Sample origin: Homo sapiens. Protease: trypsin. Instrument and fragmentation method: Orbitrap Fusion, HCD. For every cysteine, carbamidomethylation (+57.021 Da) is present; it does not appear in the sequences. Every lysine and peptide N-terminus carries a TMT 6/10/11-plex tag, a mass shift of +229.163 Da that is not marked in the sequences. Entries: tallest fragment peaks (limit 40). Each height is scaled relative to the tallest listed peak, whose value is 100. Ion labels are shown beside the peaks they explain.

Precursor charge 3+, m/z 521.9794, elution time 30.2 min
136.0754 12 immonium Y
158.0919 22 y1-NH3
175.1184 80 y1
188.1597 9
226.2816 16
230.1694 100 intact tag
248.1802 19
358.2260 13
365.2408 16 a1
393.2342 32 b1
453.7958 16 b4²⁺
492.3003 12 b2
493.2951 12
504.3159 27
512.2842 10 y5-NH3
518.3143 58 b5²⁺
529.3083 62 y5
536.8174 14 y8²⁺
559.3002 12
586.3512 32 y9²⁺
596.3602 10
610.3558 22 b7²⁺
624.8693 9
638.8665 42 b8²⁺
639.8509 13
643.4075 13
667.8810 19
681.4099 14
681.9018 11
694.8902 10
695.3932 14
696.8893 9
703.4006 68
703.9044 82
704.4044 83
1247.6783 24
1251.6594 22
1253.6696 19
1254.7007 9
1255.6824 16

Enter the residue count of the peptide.
Residues: 10.

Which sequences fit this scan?
YVGKEPSGLR
Confidence: very strong, 99%

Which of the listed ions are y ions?
y1, y5, y8 and y9.